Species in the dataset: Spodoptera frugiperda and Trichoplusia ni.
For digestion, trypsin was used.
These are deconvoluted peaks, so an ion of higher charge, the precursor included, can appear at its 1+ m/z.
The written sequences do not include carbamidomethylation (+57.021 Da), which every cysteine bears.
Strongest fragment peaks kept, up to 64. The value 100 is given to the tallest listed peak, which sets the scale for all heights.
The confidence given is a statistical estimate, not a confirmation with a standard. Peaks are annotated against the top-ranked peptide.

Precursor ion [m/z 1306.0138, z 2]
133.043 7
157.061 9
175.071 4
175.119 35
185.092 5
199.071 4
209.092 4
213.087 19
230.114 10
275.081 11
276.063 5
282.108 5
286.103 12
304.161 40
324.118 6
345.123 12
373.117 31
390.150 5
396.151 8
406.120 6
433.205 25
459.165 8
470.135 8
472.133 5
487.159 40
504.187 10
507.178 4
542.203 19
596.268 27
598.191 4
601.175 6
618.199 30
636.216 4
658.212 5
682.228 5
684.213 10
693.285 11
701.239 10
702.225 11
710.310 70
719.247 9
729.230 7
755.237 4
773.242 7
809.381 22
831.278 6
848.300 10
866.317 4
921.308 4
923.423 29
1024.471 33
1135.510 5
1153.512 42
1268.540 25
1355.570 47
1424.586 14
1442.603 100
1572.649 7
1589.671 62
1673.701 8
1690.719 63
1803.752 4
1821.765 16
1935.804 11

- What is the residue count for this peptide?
  Residues: 22.

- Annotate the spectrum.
  1442.603 (y12), 710.310 (y5), 1690.719 (y14), 1589.671 (y13), 1355.570 (y11), 1153.512 (y9), 304.161 (y2), 487.159 (internal-PDCN), 175.119 (y1), 1024.471 (y8), 373.117 (internal-PDC), 618.199 (internal-PDCNM), 923.423 (y7), 596.268 (y4), 1268.540 (y10), 433.205 (y3), 809.381 (y6), 213.087 (internal-PD), 1821.765 (y15), 1424.586 (y12-H2O), 286.103 (b3-H2O), 693.285 (y5-NH3), 1935.804 (y16), 275.081 (internal-CN), 157.061 (b2-H2O), 719.247 (internal-PDCNMT), 1673.701 (y14-NH3), 133.043 (imm(C(cam))), 1572.649 (y13-NH3), 773.242 (b7-NH3), 406.120 (internal-CNM), 276.063 (internal-DC), 658.212 (b6-H2O), 1135.510 (y9-H2O), 185.092 (internal-PD-CO), 1803.752 (y15-H2O), 921.308 (b8), 175.071 (b2)

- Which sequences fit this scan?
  {"SSEPDCNMTFSSDETNVNYEER": 0.99}

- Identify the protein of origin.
  RNA helicase (LOC118279627, A0A9R0ES22, Spodoptera frugiperda), residues 272 to 293.

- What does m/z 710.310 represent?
  The peak at m/z 710.310 belongs to y5, i.e. the last 5 residues (NYEER), charge 1+.

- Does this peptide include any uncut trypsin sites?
  It has none.